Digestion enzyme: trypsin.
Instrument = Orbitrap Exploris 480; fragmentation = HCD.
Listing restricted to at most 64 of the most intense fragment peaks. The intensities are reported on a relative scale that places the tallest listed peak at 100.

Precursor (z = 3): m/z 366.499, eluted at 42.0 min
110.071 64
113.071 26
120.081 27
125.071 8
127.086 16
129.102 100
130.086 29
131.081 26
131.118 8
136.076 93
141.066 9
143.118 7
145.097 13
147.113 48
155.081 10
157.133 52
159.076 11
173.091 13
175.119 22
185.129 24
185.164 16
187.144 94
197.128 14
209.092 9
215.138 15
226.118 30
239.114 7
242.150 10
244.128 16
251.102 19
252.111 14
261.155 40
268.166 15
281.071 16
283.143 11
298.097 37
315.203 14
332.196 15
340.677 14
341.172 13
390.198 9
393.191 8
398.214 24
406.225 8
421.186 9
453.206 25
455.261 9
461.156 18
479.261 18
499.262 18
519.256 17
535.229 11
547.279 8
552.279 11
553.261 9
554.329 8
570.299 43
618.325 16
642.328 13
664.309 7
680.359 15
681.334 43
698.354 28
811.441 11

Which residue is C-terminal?
Lysine (K)

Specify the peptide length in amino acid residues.
The peptide is 9 residues long.

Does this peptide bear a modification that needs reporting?
Yes. To report: carbamidomethylation on C3.

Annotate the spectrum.
147.113: y1, 261.155: y2, 131.081: y2²⁺, 332.196: y3, 479.261: y4, 642.328: y5, 390.198: y6²⁺, 159.076: b2, 129.102: y1-H2O, 130.086: y1-NH3, 244.128: y2-NH3, 141.066: b2-H2O, 110.071: Imm-H, 120.081: Imm-F, 136.076: Imm-Y

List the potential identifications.
GTC[+57.0215]HYFANK
Est. probability: 99%
Another precursor seems to contribute: LATLQATHNK/3 at m/z 366.21, with 185.129: b2, 398.214: y3, 499.262: y4, 570.299: y5, 698.354: y6, 811.441: y7